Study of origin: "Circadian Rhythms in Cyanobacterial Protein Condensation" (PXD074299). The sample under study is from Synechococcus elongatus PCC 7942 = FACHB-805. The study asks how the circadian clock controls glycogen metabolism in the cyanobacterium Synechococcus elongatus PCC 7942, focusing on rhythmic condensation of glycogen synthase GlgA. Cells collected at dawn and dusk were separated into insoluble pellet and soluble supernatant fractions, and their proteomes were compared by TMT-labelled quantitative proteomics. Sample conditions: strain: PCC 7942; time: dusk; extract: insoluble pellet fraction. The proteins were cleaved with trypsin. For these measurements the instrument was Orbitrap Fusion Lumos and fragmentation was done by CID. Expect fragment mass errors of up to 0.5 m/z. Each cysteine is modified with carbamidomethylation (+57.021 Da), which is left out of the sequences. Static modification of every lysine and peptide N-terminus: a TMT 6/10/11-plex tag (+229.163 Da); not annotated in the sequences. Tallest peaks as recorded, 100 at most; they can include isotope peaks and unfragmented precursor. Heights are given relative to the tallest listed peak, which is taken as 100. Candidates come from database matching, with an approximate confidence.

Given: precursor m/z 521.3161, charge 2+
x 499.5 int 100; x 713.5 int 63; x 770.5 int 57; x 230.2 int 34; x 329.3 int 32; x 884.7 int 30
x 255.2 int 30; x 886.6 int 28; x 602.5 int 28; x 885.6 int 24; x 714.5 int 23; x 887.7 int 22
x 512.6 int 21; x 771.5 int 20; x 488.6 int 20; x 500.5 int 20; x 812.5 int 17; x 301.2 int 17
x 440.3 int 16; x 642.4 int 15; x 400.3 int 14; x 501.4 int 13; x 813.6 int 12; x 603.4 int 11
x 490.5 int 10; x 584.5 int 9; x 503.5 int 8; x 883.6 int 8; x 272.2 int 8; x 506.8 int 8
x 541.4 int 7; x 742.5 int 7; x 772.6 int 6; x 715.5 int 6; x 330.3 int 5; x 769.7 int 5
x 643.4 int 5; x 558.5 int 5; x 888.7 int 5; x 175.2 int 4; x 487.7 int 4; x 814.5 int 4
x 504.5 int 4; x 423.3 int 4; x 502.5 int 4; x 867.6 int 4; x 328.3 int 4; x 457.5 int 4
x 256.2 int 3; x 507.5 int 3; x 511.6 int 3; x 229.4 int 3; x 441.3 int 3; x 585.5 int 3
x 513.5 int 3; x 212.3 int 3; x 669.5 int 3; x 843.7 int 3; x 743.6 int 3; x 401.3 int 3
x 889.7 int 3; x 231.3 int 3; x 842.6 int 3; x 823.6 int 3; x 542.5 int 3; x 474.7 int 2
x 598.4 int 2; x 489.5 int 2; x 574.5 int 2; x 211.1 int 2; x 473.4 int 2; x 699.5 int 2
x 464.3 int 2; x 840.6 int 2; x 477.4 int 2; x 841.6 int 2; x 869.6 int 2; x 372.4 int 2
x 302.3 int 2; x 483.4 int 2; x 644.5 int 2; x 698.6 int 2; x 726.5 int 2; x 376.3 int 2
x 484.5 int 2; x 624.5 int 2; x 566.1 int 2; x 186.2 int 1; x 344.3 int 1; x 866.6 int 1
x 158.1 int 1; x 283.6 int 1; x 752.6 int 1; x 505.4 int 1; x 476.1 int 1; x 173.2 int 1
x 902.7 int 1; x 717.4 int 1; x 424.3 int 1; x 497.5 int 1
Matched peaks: 175.2 -> y1; 272.2 -> y2; 440.3 -> y4; 541.4 -> y5; 642.4 -> y6; 713.5 -> y7; 329.3 -> b1; 400.3 -> b2; 501.4 -> b3; 602.5 -> b4; 699.5 -> b5; 770.5 -> b6; 867.6 -> b7; 255.2 -> y2-17; 423.3 -> y4-17; 584.5 -> b4-18; 301.2 -> a1; 473.4 -> a3; 574.5 -> a4; 512.6 -> p-18(2+); 401.3 -> b2+i; 424.3 -> y4-17+i; 441.3 -> y4+i; 502.5 -> b3+i; 542.5 -> y5+i; 585.5 -> b4-18+i; 603.4 -> b4+i; 643.4 -> y6+i; 714.5 -> y7+i; 771.5 -> b6+i
Rank 1: VATTPAPR
Confidence: 99%
Alternatives: n/a
Modified residues: only the fixed ones; Elemental formula: C43[13C]4H81N12[15N]O13; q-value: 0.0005; Measured neutral mass: 1040.618 Da; Stretches of unproven order: none